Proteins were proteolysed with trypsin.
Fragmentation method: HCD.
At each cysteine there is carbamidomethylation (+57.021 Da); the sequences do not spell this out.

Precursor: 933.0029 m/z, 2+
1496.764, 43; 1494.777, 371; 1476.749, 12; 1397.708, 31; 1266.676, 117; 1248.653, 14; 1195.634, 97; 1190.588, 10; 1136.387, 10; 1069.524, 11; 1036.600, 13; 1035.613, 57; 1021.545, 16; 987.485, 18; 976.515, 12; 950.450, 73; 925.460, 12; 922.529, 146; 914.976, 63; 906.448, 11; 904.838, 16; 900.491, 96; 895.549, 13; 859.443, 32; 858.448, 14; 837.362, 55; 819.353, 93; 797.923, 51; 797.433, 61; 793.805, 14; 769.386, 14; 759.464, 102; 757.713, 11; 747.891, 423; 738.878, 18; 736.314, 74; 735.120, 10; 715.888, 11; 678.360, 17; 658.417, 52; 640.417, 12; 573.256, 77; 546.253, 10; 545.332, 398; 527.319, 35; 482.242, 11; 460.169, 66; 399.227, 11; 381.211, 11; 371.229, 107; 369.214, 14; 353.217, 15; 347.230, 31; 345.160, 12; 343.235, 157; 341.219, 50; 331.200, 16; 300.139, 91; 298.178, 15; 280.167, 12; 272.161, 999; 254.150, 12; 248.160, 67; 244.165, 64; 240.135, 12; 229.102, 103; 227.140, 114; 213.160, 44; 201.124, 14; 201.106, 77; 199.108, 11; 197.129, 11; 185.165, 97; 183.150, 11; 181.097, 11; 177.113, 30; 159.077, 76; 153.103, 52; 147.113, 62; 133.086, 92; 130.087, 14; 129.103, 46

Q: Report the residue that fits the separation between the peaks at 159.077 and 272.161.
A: They sit 113.084 apart, and that matches leucine or isoleucine (L/I) (residue mass 113.084).

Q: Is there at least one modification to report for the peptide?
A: No reportable modification.

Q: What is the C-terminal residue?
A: K = lysine.

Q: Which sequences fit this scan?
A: {"TGLVPMACLYTIPTVTK": "firm, 99%"}

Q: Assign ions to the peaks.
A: {"y1+": 147.113, "y2+": 248.160, "y3+": 347.230, "y5+": 545.332, "y6+": 658.417, "y7+": 759.464, "y8+": 922.529, "y9+": 1035.613, "y10+": 1195.634, "y11+": 1266.676, "y12+": 1397.708, "y13+": 1494.777, "y13++": 747.891, "y14++": 797.433, "b2+": 159.077, "b3+": 272.161, "b4+": 371.229, "y1-H2O+": 129.103, "y1-NH3+": 130.087, "y5-H2O+": 527.319, "b3-H2O+": 254.150, "b4-H2O+": 353.217, "b9-H2O+": 925.460, "a3+": 244.165, "a4+": 343.235, "internal-PT-H2O": 181.097, "internal-LV-CO": 185.165, "internal-VP": 197.129, "internal-PT": 199.108, "internal-PM-CO": 201.106, "internal-TV": 201.124, "internal-LV": 213.160, "internal-PM": 229.102, "internal-PTV-H2O": 280.167, "internal-PTV": 298.178, "internal-PMA": 300.139, "internal-ACL": 345.160, "internal-PTVT": 399.227, "internal-PMAC": 460.169, "internal-PMACL": 573.256, "internal-PMACLY": 736.314}

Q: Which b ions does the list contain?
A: b2, b3 and b4.

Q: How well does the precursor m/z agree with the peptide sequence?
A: A theoretical m/z of 932.9992 puts the error at +4.0 ppm.

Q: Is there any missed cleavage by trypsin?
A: Zero.